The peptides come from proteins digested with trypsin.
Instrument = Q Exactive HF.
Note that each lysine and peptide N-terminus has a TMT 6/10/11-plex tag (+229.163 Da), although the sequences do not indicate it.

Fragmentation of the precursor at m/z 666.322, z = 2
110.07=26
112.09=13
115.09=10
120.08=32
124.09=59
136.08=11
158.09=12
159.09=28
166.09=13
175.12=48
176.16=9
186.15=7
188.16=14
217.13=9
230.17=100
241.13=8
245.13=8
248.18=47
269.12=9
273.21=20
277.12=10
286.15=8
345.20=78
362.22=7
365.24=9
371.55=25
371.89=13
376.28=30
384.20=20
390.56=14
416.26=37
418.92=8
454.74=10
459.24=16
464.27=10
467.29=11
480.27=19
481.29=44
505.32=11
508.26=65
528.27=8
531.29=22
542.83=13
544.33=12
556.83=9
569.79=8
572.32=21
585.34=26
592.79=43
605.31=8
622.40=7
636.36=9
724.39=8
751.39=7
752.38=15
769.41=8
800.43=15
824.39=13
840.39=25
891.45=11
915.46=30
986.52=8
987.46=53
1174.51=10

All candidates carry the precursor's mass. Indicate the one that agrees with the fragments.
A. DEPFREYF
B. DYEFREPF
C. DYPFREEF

Option C: DYPFREEF.

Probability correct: 99%
Labelled peaks: [(230.17, "whole tag"), (345.20, "b1"), (508.26, "b2"), (987.46, "y7"), (120.08, "imm(F)"), (480.27, "a2"), (752.38, "b4"), (824.39, "y6"), (166.09, "y1"), (112.09, "imm(R-NH3)"), (136.08, "imm(Y)"), (891.45, "b5-NH3"), (277.12, "y2-H2O"), (454.74, "b5^2"), (605.31, "b3"), (724.39, "a4")]